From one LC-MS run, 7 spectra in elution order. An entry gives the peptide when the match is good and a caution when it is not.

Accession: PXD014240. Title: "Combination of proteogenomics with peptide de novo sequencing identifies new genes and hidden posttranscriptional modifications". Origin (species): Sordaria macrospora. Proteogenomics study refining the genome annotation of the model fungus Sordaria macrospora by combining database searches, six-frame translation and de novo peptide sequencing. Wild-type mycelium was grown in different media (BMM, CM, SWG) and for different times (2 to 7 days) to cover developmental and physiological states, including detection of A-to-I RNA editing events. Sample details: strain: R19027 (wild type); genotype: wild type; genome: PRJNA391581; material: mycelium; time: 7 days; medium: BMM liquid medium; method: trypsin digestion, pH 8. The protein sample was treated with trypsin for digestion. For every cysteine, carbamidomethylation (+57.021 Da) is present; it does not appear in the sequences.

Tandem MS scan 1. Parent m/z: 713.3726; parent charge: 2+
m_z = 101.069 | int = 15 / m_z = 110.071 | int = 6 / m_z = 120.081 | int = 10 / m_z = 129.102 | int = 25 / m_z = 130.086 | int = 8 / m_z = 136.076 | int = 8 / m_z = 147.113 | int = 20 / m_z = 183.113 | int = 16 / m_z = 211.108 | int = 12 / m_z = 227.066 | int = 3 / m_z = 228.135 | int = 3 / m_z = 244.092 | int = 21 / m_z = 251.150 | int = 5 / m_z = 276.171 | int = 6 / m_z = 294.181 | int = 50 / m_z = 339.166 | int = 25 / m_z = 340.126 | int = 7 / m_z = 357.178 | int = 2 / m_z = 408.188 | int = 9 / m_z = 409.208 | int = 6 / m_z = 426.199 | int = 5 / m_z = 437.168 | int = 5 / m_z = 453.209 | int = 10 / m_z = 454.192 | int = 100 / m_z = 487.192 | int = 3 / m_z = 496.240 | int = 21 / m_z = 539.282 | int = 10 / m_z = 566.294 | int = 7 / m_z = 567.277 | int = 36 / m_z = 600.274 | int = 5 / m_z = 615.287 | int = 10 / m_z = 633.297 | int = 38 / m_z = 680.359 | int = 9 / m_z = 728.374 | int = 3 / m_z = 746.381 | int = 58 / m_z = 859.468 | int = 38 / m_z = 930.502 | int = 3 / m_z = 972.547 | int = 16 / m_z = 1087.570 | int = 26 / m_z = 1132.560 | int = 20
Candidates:
1. (-17.03)-QVQDLILHSDFK	0.99
Peak assignments:
m_z = 101.069 | int = 15 | ann = none / m_z = 110.071 | int = 6 | ann = H immonium / m_z = 120.081 | int = 10 | ann = F immonium / m_z = 129.102 | int = 25 | ann = y1-H2O / m_z = 130.086 | int = 8 | ann = y1-NH3 / m_z = 136.076 | int = 8 | ann = none / m_z = 147.113 | int = 20 | ann = y1 / m_z = 183.113 | int = 16 | ann = a2 / m_z = 211.108 | int = 12 | ann = b2 / m_z = 227.066 | int = 3 | ann = none / m_z = 228.135 | int = 3 | ann = int(VQ) / m_z = 244.092 | int = 21 | ann = int(QD) / m_z = 251.150 | int = 5 | ann = int(LH) / m_z = 276.171 | int = 6 | ann = y2-H2O / m_z = 294.181 | int = 50 | ann = y2 / m_z = 339.166 | int = 25 | ann = b3 / m_z = 340.126 | int = 7 | ann = int(HSD) / m_z = 357.178 | int = 2 | ann = int(QDL) / m_z = 408.188 | int = 9 | ann = none / m_z = 409.208 | int = 6 | ann = y3 / m_z = 426.199 | int = 5 | ann = a4 / m_z = 437.168 | int = 5 | ann = b4-NH3 / m_z = 453.209 | int = 10 | ann = int(LHSD) / m_z = 454.192 | int = 100 | ann = b4 / m_z = 487.192 | int = 3 | ann = int(HSDF) / m_z = 496.240 | int = 21 | ann = y4 / m_z = 539.282 | int = 10 | ann = a5 / m_z = 566.294 | int = 7 | ann = none / m_z = 567.277 | int = 36 | ann = b5 / m_z = 600.274 | int = 5 | ann = none / m_z = 615.287 | int = 10 | ann = y5-H2O / m_z = 633.297 | int = 38 | ann = y5 / m_z = 680.359 | int = 9 | ann = b6 / m_z = 728.374 | int = 3 | ann = y6-H2O / m_z = 746.381 | int = 58 | ann = y6 / m_z = 859.468 | int = 38 | ann = y7 / m_z = 930.502 | int = 3 | ann = b8 / m_z = 972.547 | int = 16 | ann = y8 / m_z = 1087.570 | int = 26 | ann = y9 / m_z = 1132.560 | int = 20 | ann = b10

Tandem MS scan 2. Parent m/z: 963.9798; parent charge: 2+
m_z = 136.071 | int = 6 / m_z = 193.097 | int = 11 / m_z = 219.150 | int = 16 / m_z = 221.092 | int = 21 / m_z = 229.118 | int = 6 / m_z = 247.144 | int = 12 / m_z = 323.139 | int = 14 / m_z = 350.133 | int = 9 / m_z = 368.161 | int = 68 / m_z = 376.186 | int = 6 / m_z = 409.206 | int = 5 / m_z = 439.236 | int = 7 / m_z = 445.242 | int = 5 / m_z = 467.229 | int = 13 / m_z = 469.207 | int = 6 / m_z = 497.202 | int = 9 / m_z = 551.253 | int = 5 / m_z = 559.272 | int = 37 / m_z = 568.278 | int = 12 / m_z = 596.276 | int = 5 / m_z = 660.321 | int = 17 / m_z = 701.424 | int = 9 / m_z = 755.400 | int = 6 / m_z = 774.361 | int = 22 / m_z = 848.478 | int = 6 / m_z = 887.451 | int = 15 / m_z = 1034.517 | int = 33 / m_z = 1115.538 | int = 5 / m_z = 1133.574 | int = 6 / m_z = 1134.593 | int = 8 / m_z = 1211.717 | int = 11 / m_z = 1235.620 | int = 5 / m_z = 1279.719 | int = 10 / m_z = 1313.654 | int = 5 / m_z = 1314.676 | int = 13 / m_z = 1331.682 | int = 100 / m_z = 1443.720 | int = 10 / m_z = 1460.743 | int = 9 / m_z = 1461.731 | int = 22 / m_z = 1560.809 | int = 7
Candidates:
1. GYFVEPTVFLNTPEDAK	0.99
Peak assignments:
m_z = 136.071 | int = 6 | ann = none / m_z = 193.097 | int = 11 | ann = a2 / m_z = 219.150 | int = 16 | ann = int(FV-CO) / m_z = 221.092 | int = 21 | ann = b2 / m_z = 229.118 | int = 6 | ann = int(VE) / m_z = 247.144 | int = 12 | ann = int(FV) / m_z = 323.139 | int = 14 | ann = none / m_z = 350.133 | int = 9 | ann = none / m_z = 368.161 | int = 68 | ann = b3 / m_z = 376.186 | int = 6 | ann = int(FVE) / m_z = 409.206 | int = 5 | ann = none / m_z = 439.236 | int = 7 | ann = a4 / m_z = 445.242 | int = 5 | ann = int(PTVF) / m_z = 467.229 | int = 13 | ann = b4 / m_z = 469.207 | int = 6 | ann = none / m_z = 497.202 | int = 9 | ann = none / m_z = 551.253 | int = 5 | ann = none / m_z = 559.272 | int = 37 | ann = y5 / m_z = 568.278 | int = 12 | ann = a5 / m_z = 596.276 | int = 5 | ann = b5 / m_z = 660.321 | int = 17 | ann = y6 / m_z = 701.424 | int = 9 | ann = none / m_z = 755.400 | int = 6 | ann = none / m_z = 774.361 | int = 22 | ann = y7 / m_z = 848.478 | int = 6 | ann = none / m_z = 887.451 | int = 15 | ann = y8 / m_z = 1034.517 | int = 33 | ann = y9 / m_z = 1115.538 | int = 5 | ann = none / m_z = 1133.574 | int = 6 | ann = y10 / m_z = 1134.593 | int = 8 | ann = none / m_z = 1211.717 | int = 11 | ann = none / m_z = 1235.620 | int = 5 | ann = none / m_z = 1279.719 | int = 10 | ann = none / m_z = 1313.654 | int = 5 | ann = none / m_z = 1314.676 | int = 13 | ann = y12-NH3 / m_z = 1331.682 | int = 100 | ann = y12 / m_z = 1443.720 | int = 10 | ann = y13-NH3 / m_z = 1460.743 | int = 9 | ann = y13 / m_z = 1461.731 | int = 22 | ann = none / m_z = 1560.809 | int = 7 | ann = none

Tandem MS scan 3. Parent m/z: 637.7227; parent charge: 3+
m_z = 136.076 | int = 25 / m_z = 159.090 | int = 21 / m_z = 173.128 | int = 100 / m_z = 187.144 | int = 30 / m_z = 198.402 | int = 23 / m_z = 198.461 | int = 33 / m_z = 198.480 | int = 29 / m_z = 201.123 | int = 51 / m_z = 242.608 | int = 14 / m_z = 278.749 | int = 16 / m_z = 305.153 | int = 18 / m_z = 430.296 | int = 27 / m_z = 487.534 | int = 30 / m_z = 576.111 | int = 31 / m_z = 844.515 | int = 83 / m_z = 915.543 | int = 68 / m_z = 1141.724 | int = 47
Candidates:
1. SIIISQQLLATEAIAIVK	0.90
Peak assignments:
m_z = 136.076 | int = 25 | ann = none / m_z = 159.090 | int = 21 | ann = none / m_z = 173.128 | int = 100 | ann = a2 / m_z = 187.144 | int = 30 | ann = none / m_z = 198.402 | int = 23 | ann = none / m_z = 198.461 | int = 33 | ann = none / m_z = 198.480 | int = 29 | ann = none / m_z = 201.123 | int = 51 | ann = b2 / m_z = 242.608 | int = 14 | ann = none / m_z = 278.749 | int = 16 | ann = none / m_z = 305.153 | int = 18 | ann = none / m_z = 430.296 | int = 27 | ann = y4 / m_z = 487.534 | int = 30 | ann = none / m_z = 576.111 | int = 31 | ann = none / m_z = 844.515 | int = 83 | ann = y8 / m_z = 915.543 | int = 68 | ann = y9 / m_z = 1141.724 | int = 47 | ann = y11

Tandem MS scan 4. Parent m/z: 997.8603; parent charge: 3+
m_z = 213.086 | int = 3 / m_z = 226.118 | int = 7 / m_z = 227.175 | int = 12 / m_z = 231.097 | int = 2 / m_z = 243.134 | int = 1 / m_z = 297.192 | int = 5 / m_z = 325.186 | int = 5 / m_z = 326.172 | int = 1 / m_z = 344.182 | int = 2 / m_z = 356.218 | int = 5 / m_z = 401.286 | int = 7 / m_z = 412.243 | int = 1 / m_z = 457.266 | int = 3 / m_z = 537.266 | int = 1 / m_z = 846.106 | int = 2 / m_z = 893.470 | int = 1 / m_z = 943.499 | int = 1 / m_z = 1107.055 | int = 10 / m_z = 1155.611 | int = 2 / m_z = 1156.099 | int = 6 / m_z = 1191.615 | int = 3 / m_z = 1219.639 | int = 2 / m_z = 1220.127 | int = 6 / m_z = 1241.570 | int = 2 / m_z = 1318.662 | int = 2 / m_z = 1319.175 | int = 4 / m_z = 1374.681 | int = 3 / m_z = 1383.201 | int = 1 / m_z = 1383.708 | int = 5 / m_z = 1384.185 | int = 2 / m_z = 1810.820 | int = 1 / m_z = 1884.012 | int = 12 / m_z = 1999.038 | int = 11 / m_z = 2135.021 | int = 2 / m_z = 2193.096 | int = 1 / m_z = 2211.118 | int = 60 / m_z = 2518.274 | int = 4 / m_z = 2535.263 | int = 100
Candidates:
1. LIETPGAVPDDVWLQVLSPCREDLIR	0.90
Peak assignments:
m_z = 213.086 | int = 3 | ann = int(PD) / m_z = 226.118 | int = 7 | ann = int(PGA) / m_z = 227.175 | int = 12 | ann = b2 / m_z = 231.097 | int = 2 | ann = int(ET) / m_z = 243.134 | int = 1 | ann = int(IE) / m_z = 297.192 | int = 5 | ann = none / m_z = 325.186 | int = 5 | ann = int(PGAV) / m_z = 326.172 | int = 1 | ann = int(IET-H2O) / m_z = 344.182 | int = 2 | ann = int(IET) / m_z = 356.218 | int = 5 | ann = b3 / m_z = 401.286 | int = 7 | ann = y3 / m_z = 412.243 | int = 1 | ann = none / m_z = 457.266 | int = 3 | ann = b4 / m_z = 537.266 | int = 1 | ann = int(PGAVPD) / m_z = 846.106 | int = 2 | ann = none / m_z = 893.470 | int = 1 | ann = none / m_z = 943.499 | int = 1 | ann = none / m_z = 1107.055 | int = 10 | ann = none / m_z = 1155.611 | int = 2 | ann = none / m_z = 1156.099 | int = 6 | ann = none / m_z = 1191.615 | int = 3 | ann = none / m_z = 1219.639 | int = 2 | ann = none / m_z = 1220.127 | int = 6 | ann = none / m_z = 1241.570 | int = 2 | ann = none / m_z = 1318.662 | int = 2 | ann = none / m_z = 1319.175 | int = 4 | ann = none / m_z = 1374.681 | int = 3 | ann = y24-NH3++ / m_z = 1383.201 | int = 1 | ann = y24++ / m_z = 1383.708 | int = 5 | ann = none / m_z = 1384.185 | int = 2 | ann = none / m_z = 1810.820 | int = 1 | ann = none / m_z = 1884.012 | int = 12 | ann = y15 / m_z = 1999.038 | int = 11 | ann = y16 / m_z = 2135.021 | int = 2 | ann = none / m_z = 2193.096 | int = 1 | ann = y18-H2O / m_z = 2211.118 | int = 60 | ann = y18 / m_z = 2518.274 | int = 4 | ann = y22-NH3 / m_z = 2535.263 | int = 100 | ann = none

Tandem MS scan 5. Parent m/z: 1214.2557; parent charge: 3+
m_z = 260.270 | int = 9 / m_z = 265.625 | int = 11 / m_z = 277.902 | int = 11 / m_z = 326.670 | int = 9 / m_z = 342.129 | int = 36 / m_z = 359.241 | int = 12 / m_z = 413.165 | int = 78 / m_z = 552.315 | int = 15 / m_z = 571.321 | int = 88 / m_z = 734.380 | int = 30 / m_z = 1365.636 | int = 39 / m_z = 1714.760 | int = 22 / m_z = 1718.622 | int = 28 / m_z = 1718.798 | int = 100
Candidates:
1. (-17.03)-QTEAFPGLGINPSQATLVDPNSDDVEDLYPDIAR	0.60
Peak assignments:
m_z = 260.270 | int = 9 | ann = none / m_z = 265.625 | int = 11 | ann = none / m_z = 277.902 | int = 11 | ann = none / m_z = 326.670 | int = 9 | ann = none / m_z = 342.129 | int = 36 | ann = b3 / m_z = 359.241 | int = 12 | ann = y3 / m_z = 413.165 | int = 78 | ann = b4 / m_z = 552.315 | int = 15 | ann = int(PGLGIN) / m_z = 571.321 | int = 88 | ann = y5 / m_z = 734.380 | int = 30 | ann = y6 / m_z = 1365.636 | int = 39 | ann = none / m_z = 1714.760 | int = 22 | ann = none / m_z = 1718.622 | int = 28 | ann = none / m_z = 1718.798 | int = 100 | ann = y15

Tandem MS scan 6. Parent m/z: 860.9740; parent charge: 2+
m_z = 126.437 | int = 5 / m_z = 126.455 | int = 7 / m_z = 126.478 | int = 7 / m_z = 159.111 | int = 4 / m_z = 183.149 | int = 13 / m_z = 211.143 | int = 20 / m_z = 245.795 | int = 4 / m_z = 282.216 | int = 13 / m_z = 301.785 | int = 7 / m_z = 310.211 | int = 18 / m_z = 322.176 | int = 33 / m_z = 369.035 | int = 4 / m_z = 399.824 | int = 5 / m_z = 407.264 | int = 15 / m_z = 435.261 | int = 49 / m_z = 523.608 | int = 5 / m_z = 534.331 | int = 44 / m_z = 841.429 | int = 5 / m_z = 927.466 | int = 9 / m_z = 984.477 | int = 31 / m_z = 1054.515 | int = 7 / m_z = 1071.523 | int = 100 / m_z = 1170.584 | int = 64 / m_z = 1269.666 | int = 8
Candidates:
1. QIPLVVSGSFGNIFSR	0.90
Peak assignments:
m_z = 126.437 | int = 5 | ann = none / m_z = 126.455 | int = 7 | ann = none / m_z = 126.478 | int = 7 | ann = none / m_z = 159.111 | int = 4 | ann = none / m_z = 183.149 | int = 13 | ann = int(IP-CO) / m_z = 211.143 | int = 20 | ann = int(IP) / m_z = 245.795 | int = 4 | ann = none / m_z = 282.216 | int = 13 | ann = none / m_z = 301.785 | int = 7 | ann = none / m_z = 310.211 | int = 18 | ann = int(PLV) / m_z = 322.176 | int = 33 | ann = b3-NH3 / m_z = 369.035 | int = 4 | ann = none / m_z = 399.824 | int = 5 | ann = none / m_z = 407.264 | int = 15 | ann = none / m_z = 435.261 | int = 49 | ann = b4-NH3 / m_z = 523.608 | int = 5 | ann = none / m_z = 534.331 | int = 44 | ann = b5-NH3 / m_z = 841.429 | int = 5 | ann = none / m_z = 927.466 | int = 9 | ann = y8 / m_z = 984.477 | int = 31 | ann = y9 / m_z = 1054.515 | int = 7 | ann = y10-NH3 / m_z = 1071.523 | int = 100 | ann = y10 / m_z = 1170.584 | int = 64 | ann = y11 / m_z = 1269.666 | int = 8 | ann = y12

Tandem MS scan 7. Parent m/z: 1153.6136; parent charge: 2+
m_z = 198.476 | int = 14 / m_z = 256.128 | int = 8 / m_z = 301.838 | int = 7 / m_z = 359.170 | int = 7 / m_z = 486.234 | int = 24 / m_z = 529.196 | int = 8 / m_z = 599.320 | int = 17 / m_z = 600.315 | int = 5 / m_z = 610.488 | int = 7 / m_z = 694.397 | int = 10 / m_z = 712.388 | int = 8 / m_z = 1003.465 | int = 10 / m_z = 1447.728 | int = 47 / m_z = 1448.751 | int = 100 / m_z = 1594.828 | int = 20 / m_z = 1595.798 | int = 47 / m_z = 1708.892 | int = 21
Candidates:
1. SPAMVLLFPWAIQYAGDSLVK	0.60
Peak assignments:
m_z = 198.476 | int = 14 | ann = none / m_z = 256.128 | int = 8 | ann = b3 / m_z = 301.838 | int = 7 | ann = none / m_z = 359.170 | int = 7 | ann = none / m_z = 486.234 | int = 24 | ann = b5 / m_z = 529.196 | int = 8 | ann = none / m_z = 599.320 | int = 17 | ann = b6 / m_z = 600.315 | int = 5 | ann = none / m_z = 610.488 | int = 7 | ann = none / m_z = 694.397 | int = 10 | ann = b7-H2O / m_z = 712.388 | int = 8 | ann = none / m_z = 1003.465 | int = 10 | ann = none / m_z = 1447.728 | int = 47 | ann = none / m_z = 1448.751 | int = 100 | ann = none / m_z = 1594.828 | int = 20 | ann = y14 / m_z = 1595.798 | int = 47 | ann = none / m_z = 1708.892 | int = 21 | ann = none